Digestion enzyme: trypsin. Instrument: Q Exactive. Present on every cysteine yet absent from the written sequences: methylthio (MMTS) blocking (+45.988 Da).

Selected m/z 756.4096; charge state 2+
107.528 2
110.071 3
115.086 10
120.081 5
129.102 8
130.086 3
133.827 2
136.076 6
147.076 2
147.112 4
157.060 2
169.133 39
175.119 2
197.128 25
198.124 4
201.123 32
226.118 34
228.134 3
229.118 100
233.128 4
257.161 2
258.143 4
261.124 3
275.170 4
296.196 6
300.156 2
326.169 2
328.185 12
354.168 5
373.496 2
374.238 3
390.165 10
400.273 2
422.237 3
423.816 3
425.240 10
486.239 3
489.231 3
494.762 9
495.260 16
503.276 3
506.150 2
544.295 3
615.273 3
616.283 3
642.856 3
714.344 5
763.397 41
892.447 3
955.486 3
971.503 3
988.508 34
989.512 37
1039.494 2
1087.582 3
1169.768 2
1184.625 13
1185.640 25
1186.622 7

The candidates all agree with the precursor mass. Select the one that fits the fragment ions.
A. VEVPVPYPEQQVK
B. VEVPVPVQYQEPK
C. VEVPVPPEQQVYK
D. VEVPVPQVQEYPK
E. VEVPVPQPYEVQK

E. How many b and y ions does each candidate match? 10 for A, 9 for B, 9 for C, 10 for D and 13 for E.

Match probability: 99%
Fragment annotation: 229.118 -> b2+; 763.397 -> y6+; 169.133 -> int VP-CO; 989.512 -> y8+ isotope; 988.508 -> y8+; 226.118 -> int PQ; 201.123 -> a2+; 197.128 -> int VP; 1184.625 -> y10+; 328.185 -> b3+; 425.240 -> b4+; 390.165 -> int PYE; 494.762 -> y8++; 129.102 -> y1-H2O+; 136.076 -> immonium Y; 296.196 -> int VPV; 714.344 -> int PQPYEV; 233.128 -> int PY-CO; 258.143 -> y2-NH3+; 275.170 -> y2+; 198.124 -> int PQ-CO; 147.112 -> y1+; 489.231 -> int PYEV; 130.086 -> y1-NH3+; 422.237 -> int PVPQ; 486.239 -> y8-NH3++; 615.273 -> int PQPYE; 503.276 -> y4+; 374.238 -> y3+; 228.134 -> int VQ; 1087.582 -> y9+; 544.295 -> y9++; 261.124 -> int PY; 326.169 -> int EVP; 257.161 -> y2-H2O+